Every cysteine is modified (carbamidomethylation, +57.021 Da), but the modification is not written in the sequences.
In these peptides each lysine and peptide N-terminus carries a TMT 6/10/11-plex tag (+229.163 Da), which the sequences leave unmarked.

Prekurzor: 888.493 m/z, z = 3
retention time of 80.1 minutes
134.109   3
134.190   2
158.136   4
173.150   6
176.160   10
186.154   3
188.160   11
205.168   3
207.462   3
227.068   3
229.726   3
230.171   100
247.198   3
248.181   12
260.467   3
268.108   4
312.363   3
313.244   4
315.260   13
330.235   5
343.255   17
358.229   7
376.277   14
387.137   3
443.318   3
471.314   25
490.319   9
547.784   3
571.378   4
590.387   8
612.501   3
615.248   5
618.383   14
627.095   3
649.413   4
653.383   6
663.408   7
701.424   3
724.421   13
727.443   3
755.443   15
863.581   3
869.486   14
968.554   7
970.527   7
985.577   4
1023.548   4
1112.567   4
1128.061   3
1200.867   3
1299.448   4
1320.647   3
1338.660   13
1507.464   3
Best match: LQFHNVKPECLDAYNK, probability 0.99
Modified residues: only the fixed ones | Matched intensity: 72% | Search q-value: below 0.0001 | From protein: Protein NipSnap homolog 2 (Nipsnap2, O55126) | Residues: 71-86 | Species: Mus musculus
Assignments:
230.171  whole tag
315.260  a1
343.255  b1
376.277  y1
387.137  internal PEC
443.318  a2
471.314  b2
490.319  y2
547.784  y7-H2O++
571.378  internal NVK
590.387  a3
615.248  internal PECLD
618.383  b3
653.383  y3
663.408  b7++
724.421  y4
727.443  a4
755.443  b4
869.486  b5
968.554  b6
970.527  b12++
1023.548  y13++
1112.567  y7
1320.647  y9-H2O
1338.660  y9

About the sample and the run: Biological source: Mus musculus. Experimental condition: material: spinal cord, Triton X-100 insoluble fraction; extract: 0.5% Triton X-100 insoluble fraction. The protease used was trypsin. Instrument | Orbitrap Fusion Lumos.